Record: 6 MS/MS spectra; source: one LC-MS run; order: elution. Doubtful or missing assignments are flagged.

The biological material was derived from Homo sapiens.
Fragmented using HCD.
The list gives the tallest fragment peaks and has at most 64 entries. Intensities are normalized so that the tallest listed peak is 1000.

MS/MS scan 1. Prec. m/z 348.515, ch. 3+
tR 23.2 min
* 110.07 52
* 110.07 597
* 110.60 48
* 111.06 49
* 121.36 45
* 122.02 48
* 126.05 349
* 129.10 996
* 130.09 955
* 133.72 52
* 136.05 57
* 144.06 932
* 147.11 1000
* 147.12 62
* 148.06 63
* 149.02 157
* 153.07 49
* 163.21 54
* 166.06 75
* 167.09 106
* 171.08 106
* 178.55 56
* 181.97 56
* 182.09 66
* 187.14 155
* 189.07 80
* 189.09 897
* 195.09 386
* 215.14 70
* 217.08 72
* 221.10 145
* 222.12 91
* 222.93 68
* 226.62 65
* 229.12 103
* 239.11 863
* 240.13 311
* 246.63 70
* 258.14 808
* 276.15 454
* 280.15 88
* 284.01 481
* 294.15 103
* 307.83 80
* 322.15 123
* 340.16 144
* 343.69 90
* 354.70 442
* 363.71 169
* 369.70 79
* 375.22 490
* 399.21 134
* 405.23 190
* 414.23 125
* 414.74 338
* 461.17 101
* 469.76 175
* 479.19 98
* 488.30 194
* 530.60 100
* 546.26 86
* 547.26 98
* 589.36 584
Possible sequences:
1. DTTHTLVEK: firm
Modified residues: none
From protein: 4-hydroxyphenylpyruvate dioxygenase (HPD, P32754)
Taxon: Homo sapiens
Identified fragments:
* 110.07 52 ?
* 110.07 597 imm. H
* 110.60 48 ?
* 111.06 49 ?
* 121.36 45 ?
* 122.02 48 ?
* 126.05 349 ?
* 129.10 996 y1-H2O
* 130.09 955 y1-NH3
* 133.72 52 ?
* 136.05 57 ?
* 144.06 932 ?
* 147.11 1000 y1
* 147.12 62 ?
* 148.06 63 ?
* 149.02 157 ?
* 153.07 49 ?
* 163.21 54 ?
* 166.06 75 ?
* 167.09 106 ?
* 171.08 106 ?
* 178.55 56 ?
* 181.97 56 ?
* 182.09 66 ?
* 187.14 155 internal TL-CO
* 189.07 80 ?
* 189.09 897 a2
* 195.09 386 ?
* 215.14 70 internal TL
* 217.08 72 b2
* 221.10 145 internal TH-H2O
* 222.12 91 ?
* 222.93 68 ?
* 226.62 65 ?
* 229.12 103 internal VE
* 239.11 863 internal TH
* 240.13 311 ?
* 246.63 70 ?
* 258.14 808 y2-H2O
* 276.15 454 y2
* 280.15 88 ?
* 284.01 481 ?
* 294.15 103 ?
* 307.83 80 ?
* 322.15 123 internal TTH-H2O
* 340.16 144 internal TTH
* 343.69 90 ?
* 354.70 442 y6-H2O²⁺
* 363.71 169 y6²⁺
* 369.70 79 ?
* 375.22 490 y3
* 399.21 134 ?
* 405.23 190 y7-H2O²⁺
* 414.23 125 y7²⁺
* 414.74 338 ?
* 461.17 101 ?
* 469.76 175 ?
* 479.19 98 ?
* 488.30 194 y4
* 530.60 100 ?
* 546.26 86 ?
* 547.26 98 ?
* 589.36 584 y5

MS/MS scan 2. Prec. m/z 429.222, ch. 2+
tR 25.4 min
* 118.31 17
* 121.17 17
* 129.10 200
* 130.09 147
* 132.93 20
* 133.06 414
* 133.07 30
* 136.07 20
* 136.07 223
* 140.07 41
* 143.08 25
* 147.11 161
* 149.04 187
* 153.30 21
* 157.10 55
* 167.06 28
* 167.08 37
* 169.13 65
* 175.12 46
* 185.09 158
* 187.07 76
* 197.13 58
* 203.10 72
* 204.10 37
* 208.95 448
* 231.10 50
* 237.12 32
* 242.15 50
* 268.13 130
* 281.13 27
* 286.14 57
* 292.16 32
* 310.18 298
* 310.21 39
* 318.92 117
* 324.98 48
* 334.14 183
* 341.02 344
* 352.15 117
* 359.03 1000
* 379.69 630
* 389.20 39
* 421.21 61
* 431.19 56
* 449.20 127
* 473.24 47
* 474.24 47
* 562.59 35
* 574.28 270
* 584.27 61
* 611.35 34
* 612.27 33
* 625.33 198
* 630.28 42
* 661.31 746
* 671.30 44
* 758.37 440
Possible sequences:
1. VPSTYYK: firm
Modified residues: none
From protein: 4-hydroxyphenylpyruvate dioxygenase (HPD, P32754)
Taxon: Homo sapiens
Identified fragments:
* 118.31 17 ?
* 121.17 17 ?
* 129.10 200 y1-H2O
* 130.09 147 y1-NH3
* 132.93 20 ?
* 133.06 414 ?
* 133.07 30 ?
* 136.07 20 ?
* 136.07 223 imm. Y
* 140.07 41 ?
* 143.08 25 ?
* 147.11 161 y1
* 149.04 187 ?
* 153.30 21 ?
* 157.10 55 ?
* 167.06 28 ?
* 167.08 37 ?
* 169.13 65 a2
* 175.12 46 ?
* 185.09 158 ?
* 187.07 76 ?
* 197.13 58 b2
* 203.10 72 ?
* 204.10 37 ?
* 208.95 448 ?
* 231.10 50 ?
* 237.12 32 ?
* 242.15 50 ?
* 268.13 130 internal PST-H2O
* 281.13 27 ?
* 286.14 57 internal PST
* 292.16 32 y2-H2O
* 310.18 298 y2
* 310.21 39 ?
* 318.92 117 ?
* 324.98 48 ?
* 334.14 183 internal STY-H2O
* 341.02 344 ?
* 352.15 117 internal STY
* 359.03 1000 ?
* 379.69 630 y6²⁺
* 389.20 39 ?
* 421.21 61 ?
* 431.19 56 ?
* 449.20 127 ?
* 473.24 47 y3
* 474.24 47 ?
* 562.59 35 ?
* 574.28 270 y4
* 584.27 61 ?
* 611.35 34 ?
* 612.27 33 ?
* 625.33 198 ?
* 630.28 42 ?
* 661.31 746 y5
* 671.30 44 ?
* 758.37 440 y6

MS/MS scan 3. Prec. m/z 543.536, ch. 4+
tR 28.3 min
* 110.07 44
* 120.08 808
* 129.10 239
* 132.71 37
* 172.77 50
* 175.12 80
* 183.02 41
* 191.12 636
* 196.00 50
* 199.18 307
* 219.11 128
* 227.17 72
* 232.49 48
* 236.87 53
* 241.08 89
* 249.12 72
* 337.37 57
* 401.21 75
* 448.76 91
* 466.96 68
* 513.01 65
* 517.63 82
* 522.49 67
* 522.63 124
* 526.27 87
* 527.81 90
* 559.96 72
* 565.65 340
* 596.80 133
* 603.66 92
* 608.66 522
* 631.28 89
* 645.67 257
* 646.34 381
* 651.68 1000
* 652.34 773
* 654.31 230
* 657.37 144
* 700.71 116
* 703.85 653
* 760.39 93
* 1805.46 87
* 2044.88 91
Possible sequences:
1. AFEEAQLPRLKQENPNMR: fair
Identified fragments:
* 110.07 44 ?
* 120.08 808 imm. F
* 129.10 239 ?
* 132.71 37 ?
* 172.77 50 ?
* 175.12 80 y1
* 183.02 41 ?
* 191.12 636 a2
* 196.00 50 ?
* 199.18 307 ?
* 219.11 128 b2
* 227.17 72 ?
* 232.49 48 ?
* 236.87 53 ?
* 241.08 89 ?
* 249.12 72 ?
* 337.37 57 ?
* 401.21 75 ?
* 448.76 91 ?
* 466.96 68 ?
* 513.01 65 ?
* 517.63 82 ?
* 522.49 67 ?
* 522.63 124 ?
* 526.27 87 ?
* 527.81 90 ?
* 559.96 72 ?
* 565.65 340 y14³⁺
* 596.80 133 ?
* 603.66 92 ?
* 608.66 522 y15³⁺
* 631.28 89 ?
* 645.67 257 ?
* 646.34 381 ?
* 651.68 1000 y16³⁺
* 652.34 773 ?
* 654.31 230 ?
* 657.37 144 ?
* 700.71 116 y17³⁺
* 703.85 653 ?
* 760.39 93 ?
* 1805.46 87 ?
* 2044.88 91 ?

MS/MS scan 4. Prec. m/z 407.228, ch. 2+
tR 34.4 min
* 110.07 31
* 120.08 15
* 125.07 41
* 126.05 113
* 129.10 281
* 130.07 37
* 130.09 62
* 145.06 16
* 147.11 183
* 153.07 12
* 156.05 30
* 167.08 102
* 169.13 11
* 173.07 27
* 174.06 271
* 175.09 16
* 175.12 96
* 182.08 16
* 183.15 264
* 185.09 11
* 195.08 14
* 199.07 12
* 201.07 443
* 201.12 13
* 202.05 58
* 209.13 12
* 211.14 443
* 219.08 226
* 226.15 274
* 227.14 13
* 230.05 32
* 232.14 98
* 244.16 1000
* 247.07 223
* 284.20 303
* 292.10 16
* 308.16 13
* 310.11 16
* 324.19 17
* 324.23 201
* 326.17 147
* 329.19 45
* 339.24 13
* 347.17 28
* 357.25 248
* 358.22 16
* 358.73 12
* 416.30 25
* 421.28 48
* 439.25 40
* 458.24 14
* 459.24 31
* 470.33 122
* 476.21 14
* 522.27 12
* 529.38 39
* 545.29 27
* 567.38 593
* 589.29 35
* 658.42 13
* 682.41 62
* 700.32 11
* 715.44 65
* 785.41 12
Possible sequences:
1. MDPLLPK: firm
Modified residues: none
From protein: 4-hydroxyphenylpyruvate dioxygenase (HPD, P32754)
Taxon: Homo sapiens
Identified fragments:
* 110.07 31 ?
* 120.08 15 ?
* 125.07 41 ?
* 126.05 113 ?
* 129.10 281 y1-H2O
* 130.07 37 ?
* 130.09 62 y1-NH3
* 145.06 16 ?
* 147.11 183 y1
* 153.07 12 ?
* 156.05 30 ?
* 167.08 102 ?
* 169.13 11 ?
* 173.07 27 ?
* 174.06 271 ?
* 175.09 16 ?
* 175.12 96 ?
* 182.08 16 ?
* 183.15 264 internal PL-CO
* 185.09 11 ?
* 195.08 14 ?
* 199.07 12 ?
* 201.07 443 ?
* 201.12 13 ?
* 202.05 58 ?
* 209.13 12 ?
* 211.14 443 internal PL
* 219.08 226 a2
* 226.15 274 y2-H2O
* 227.14 13 y2-NH3
* 230.05 32 ?
* 232.14 98 ?
* 244.16 1000 y2
* 247.07 223 b2
* 284.20 303 y5²⁺
* 292.10 16 ?
* 308.16 13 ?
* 310.11 16 ?
* 324.19 17 ?
* 324.23 201 internal PLL
* 326.17 147 internal DPL
* 329.19 45 ?
* 339.24 13 y3-H2O
* 347.17 28 ?
* 357.25 248 y3
* 358.22 16 ?
* 358.73 12 ?
* 416.30 25 ?
* 421.28 48 internal PLLP
* 439.25 40 internal DPLL
* 458.24 14 ?
* 459.24 31 ?
* 470.33 122 y4
* 476.21 14 ?
* 522.27 12 ?
* 529.38 39 ?
* 545.29 27 ?
* 567.38 593 y5
* 589.29 35 ?
* 658.42 13 ?
* 682.41 62 y6
* 700.32 11 ?
* 715.44 65 ?
* 785.41 12 ?

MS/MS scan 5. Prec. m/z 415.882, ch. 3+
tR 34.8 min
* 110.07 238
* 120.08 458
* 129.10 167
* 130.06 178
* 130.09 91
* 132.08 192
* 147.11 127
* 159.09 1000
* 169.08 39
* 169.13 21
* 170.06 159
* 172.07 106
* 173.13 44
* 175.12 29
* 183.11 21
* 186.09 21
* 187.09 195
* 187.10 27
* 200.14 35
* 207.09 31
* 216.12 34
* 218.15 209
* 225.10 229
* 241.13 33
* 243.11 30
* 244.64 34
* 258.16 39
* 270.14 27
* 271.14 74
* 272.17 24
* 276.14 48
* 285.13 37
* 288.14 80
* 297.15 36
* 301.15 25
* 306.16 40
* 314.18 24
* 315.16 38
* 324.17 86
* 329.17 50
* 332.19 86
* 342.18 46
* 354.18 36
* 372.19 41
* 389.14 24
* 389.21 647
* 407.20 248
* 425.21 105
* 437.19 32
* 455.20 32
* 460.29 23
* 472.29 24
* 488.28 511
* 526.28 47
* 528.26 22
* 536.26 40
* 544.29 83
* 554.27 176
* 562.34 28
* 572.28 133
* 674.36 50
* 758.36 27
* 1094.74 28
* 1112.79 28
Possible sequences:
1. HSVTFWVGNAK: firm
Modified residues: none
From protein: 4-hydroxyphenylpyruvate dioxygenase (HPD, P32754)
Taxon: Homo sapiens
Identified fragments:
* 110.07 238 imm. H
* 120.08 458 imm. F
* 129.10 167 y1-H2O
* 130.06 178 ?
* 130.09 91 y1-NH3
* 132.08 192 ?
* 147.11 127 y1
* 159.09 1000 imm. W
* 169.08 39 ?
* 169.13 21 ?
* 170.06 159 ?
* 172.07 106 internal GN
* 173.13 44 ?
* 175.12 29 ?
* 183.11 21 ?
* 186.09 21 internal NA
* 187.09 195 ?
* 187.10 27 ?
* 200.14 35 y2-H2O
* 207.09 31 b2-H2O
* 216.12 34 ?
* 218.15 209 y2
* 225.10 229 b2
* 241.13 33 ?
* 243.11 30 internal GNA
* 244.64 34 y5²⁺
* 258.16 39 ?
* 270.14 27 ?
* 271.14 74 internal VGN
* 272.17 24 ?
* 276.14 48 ?
* 285.13 37 ?
* 288.14 80 ?
* 297.15 36 ?
* 301.15 25 ?
* 306.16 40 b3-H2O
* 314.18 24 y3-H2O
* 315.16 38 y3-NH3
* 324.17 86 b3
* 329.17 50 y6-NH3²⁺
* 332.19 86 y3
* 342.18 46 internal VGNA
* 354.18 36 ?
* 372.19 41 y4-NH3
* 389.14 24 ?
* 389.21 647 y4
* 407.20 248 b4-H2O
* 425.21 105 b4
* 437.19 32 ?
* 455.20 32 ?
* 460.29 23 ?
* 472.29 24 ?
* 488.28 511 y5
* 526.28 47 ?
* 528.26 22 ?
* 536.26 40 ?
* 544.29 83 a5
* 554.27 176 b5-H2O
* 562.34 28 ?
* 572.28 133 b5
* 674.36 50 y6
* 758.36 27 b6
* 1094.74 28 ?
* 1112.79 28 ?

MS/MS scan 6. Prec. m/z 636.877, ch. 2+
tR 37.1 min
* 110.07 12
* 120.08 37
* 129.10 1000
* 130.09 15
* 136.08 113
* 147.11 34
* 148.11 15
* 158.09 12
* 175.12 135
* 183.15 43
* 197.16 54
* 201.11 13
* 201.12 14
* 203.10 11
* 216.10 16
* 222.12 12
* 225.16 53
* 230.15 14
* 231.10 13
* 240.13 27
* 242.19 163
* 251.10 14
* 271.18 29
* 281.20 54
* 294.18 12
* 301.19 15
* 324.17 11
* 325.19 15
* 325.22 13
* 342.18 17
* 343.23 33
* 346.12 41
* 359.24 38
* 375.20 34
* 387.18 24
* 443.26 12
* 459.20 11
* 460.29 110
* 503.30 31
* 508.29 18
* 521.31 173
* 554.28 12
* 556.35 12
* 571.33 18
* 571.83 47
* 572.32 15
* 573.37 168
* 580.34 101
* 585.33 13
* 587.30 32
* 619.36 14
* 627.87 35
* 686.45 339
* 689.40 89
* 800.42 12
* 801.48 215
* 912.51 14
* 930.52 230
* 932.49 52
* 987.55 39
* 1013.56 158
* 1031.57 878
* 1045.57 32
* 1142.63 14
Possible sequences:
1. LKTEDIITAIR: firm
Modified residues: none
From protein: 4-hydroxyphenylpyruvate dioxygenase (HPD, P32754)
Taxon: Homo sapiens
Identified fragments:
* 110.07 12 ?
* 120.08 37 ?
* 129.10 1000 ?
* 130.09 15 ?
* 136.08 113 ?
* 147.11 34 ?
* 148.11 15 ?
* 158.09 12 y1-NH3
* 175.12 135 y1
* 183.15 43 ?
* 197.16 54 ?
* 201.11 13 ?
* 201.12 14 ?
* 203.10 11 internal TE-CO
* 216.10 16 ?
* 222.12 12 ?
* 225.16 53 b2-NH3
* 230.15 14 internal KT
* 231.10 13 internal TE
* 240.13 27 ?
* 242.19 163 b2
* 251.10 14 ?
* 271.18 29 y2-NH3
* 281.20 54 ?
* 294.18 12 ?
* 301.19 15 ?
* 324.17 11 ?
* 325.19 15 ?
* 325.22 13 b3-H2O
* 342.18 17 b6-NH3²⁺
* 343.23 33 b3
* 346.12 41 internal TED
* 359.24 38 y3
* 375.20 34 ?
* 387.18 24 ?
* 443.26 12 y4-NH3
* 459.20 11 internal TEDI
* 460.29 110 y4
* 503.30 31 ?
* 508.29 18 ?
* 521.31 173 ?
* 554.28 12 ?
* 556.35 12 y5-NH3
* 571.33 18 y10-H2O²⁺
* 571.83 47 y10-NH3²⁺
* 572.32 15 ?
* 573.37 168 y5
* 580.34 101 y10²⁺
* 585.33 13 ?
* 587.30 32 b5
* 619.36 14 ?
* 627.87 35 precursor-H2O²⁺
* 686.45 339 y6
* 689.40 89 ?
* 800.42 12 ?
* 801.48 215 y7
* 912.51 14 y8-H2O
* 930.52 230 y8
* 932.49 52 ?
* 987.55 39 ?
* 1013.56 158 y9-H2O
* 1031.57 878 y9
* 1045.57 32 ?
* 1142.63 14 y10-NH3